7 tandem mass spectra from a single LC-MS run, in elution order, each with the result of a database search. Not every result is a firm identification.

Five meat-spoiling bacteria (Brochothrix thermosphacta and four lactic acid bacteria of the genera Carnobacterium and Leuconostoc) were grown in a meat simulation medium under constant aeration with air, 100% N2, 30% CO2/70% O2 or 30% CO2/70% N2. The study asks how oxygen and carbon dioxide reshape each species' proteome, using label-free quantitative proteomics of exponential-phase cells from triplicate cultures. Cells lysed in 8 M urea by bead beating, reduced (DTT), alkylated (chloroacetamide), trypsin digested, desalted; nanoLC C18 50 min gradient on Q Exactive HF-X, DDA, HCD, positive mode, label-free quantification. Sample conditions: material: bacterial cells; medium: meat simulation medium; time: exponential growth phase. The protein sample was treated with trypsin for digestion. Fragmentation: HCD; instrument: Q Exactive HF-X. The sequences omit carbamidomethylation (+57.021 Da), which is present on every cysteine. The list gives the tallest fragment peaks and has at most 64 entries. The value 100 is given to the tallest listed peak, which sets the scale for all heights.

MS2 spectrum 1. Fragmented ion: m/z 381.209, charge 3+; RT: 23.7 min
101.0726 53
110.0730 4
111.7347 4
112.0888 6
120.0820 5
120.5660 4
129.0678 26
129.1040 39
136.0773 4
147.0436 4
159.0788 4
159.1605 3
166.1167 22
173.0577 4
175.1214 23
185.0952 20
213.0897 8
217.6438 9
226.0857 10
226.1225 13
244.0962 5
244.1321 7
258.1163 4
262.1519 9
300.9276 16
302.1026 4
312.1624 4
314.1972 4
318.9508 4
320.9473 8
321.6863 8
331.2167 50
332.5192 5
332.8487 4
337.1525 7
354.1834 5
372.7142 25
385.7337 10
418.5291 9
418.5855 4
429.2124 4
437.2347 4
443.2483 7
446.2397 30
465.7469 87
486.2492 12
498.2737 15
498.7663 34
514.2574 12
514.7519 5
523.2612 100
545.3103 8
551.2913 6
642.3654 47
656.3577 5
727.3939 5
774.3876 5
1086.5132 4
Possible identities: no reliable match

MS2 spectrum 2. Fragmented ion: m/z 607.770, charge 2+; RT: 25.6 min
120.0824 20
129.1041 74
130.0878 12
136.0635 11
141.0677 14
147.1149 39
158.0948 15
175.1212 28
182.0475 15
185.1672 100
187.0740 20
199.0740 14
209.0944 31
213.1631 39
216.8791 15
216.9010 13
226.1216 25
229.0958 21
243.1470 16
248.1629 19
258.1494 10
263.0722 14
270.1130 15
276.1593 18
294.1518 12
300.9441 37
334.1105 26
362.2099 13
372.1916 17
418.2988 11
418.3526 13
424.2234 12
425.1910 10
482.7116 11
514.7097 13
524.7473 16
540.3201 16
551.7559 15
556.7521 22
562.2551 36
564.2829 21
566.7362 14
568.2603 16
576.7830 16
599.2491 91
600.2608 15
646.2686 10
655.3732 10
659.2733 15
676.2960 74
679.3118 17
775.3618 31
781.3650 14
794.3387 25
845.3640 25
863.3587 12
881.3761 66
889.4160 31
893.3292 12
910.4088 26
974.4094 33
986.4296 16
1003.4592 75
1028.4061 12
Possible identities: unidentified

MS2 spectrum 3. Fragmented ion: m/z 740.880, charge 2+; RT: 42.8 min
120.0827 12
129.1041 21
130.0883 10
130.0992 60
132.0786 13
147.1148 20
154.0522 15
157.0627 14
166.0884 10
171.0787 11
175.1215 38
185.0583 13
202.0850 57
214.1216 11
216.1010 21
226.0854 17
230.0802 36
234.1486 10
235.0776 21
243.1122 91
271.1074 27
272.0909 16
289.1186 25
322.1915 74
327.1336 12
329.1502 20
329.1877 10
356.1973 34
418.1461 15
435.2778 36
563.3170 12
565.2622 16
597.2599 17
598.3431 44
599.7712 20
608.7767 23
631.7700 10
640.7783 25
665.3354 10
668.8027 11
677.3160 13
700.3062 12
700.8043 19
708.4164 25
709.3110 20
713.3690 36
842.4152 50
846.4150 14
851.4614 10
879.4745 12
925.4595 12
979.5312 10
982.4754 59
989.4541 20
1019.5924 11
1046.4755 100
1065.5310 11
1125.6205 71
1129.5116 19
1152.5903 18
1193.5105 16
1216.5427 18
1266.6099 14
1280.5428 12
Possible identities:
1) NDVSSVTLSINGM(ox)K: 0.80
2) something unlisted: 0.20
Matched peaks: 129.1041 (y1-H2O), 130.0883 (y1-NH3), 147.1148 (y1), 202.0850 (a2), 230.0802 (b2), 329.1502 (b3), 665.3354 (y6), 879.4745 (y8)
Further peaks fit a co-eluting peptide: SNSM(ox)GM(ox)EDYIFR/2 at m/z 741.32, with 175.1215 (y1), 289.1186 (b3), 322.1915 (y2), 435.2778 (y3), 598.3431 (y4), 713.3690 (y5), 842.4152 (y6), 989.4541 (y7), 1046.4755 (y8), 1193.5105 (y9), 1280.5428 (y10)

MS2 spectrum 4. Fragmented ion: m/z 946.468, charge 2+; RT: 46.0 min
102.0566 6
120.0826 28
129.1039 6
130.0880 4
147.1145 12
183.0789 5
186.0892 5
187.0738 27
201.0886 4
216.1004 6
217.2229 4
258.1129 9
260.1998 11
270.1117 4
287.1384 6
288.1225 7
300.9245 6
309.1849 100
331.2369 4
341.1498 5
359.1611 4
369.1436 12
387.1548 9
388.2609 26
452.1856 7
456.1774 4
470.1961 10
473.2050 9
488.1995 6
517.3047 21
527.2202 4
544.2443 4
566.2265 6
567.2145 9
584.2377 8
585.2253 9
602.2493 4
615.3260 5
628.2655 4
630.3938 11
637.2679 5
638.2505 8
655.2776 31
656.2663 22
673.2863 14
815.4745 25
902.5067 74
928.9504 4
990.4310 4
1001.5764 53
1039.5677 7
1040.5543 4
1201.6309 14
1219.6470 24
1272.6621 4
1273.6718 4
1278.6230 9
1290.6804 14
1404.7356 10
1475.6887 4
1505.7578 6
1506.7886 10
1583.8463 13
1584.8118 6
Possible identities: unknown

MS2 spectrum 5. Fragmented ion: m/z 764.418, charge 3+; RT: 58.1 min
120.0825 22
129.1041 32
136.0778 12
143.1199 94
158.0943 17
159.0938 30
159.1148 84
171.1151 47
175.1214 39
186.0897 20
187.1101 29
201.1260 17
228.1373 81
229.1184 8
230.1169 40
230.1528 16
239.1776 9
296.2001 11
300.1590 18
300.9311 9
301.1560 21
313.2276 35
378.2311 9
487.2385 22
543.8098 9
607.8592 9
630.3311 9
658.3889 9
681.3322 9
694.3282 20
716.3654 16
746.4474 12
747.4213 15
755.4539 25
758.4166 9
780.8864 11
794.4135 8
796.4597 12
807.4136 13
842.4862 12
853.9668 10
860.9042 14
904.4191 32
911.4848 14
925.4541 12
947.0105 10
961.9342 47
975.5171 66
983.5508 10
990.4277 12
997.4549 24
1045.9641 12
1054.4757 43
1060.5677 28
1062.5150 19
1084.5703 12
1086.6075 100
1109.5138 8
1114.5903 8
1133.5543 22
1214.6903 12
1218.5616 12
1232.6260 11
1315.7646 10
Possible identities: unassigned

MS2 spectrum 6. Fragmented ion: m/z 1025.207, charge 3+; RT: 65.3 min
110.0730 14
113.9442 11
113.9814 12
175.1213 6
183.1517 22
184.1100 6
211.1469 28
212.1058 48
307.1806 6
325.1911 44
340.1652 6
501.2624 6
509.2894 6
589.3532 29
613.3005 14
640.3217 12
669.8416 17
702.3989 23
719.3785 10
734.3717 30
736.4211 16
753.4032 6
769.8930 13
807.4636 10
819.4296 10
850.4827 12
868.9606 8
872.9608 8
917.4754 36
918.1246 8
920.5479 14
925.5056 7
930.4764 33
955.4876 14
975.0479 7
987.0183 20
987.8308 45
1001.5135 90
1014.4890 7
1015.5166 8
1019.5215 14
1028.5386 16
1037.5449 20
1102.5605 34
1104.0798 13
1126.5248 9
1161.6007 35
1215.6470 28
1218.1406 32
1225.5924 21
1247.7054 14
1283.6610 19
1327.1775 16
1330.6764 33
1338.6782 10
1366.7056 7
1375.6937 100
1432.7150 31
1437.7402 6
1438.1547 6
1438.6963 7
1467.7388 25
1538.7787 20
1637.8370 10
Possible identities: none found

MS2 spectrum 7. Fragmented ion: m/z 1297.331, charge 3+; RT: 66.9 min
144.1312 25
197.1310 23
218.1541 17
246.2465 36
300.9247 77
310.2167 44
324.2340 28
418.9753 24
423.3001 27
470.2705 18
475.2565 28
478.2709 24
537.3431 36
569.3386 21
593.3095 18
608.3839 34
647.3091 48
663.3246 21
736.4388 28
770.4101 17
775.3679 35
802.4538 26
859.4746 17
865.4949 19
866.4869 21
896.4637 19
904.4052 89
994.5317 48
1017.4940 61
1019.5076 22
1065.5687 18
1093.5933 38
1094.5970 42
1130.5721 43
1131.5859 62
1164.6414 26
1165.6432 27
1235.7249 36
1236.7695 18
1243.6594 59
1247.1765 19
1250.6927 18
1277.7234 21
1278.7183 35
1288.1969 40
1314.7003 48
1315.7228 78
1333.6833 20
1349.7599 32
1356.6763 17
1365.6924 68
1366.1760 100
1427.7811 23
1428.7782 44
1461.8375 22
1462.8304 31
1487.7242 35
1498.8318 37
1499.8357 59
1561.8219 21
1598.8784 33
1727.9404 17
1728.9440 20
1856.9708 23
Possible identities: none found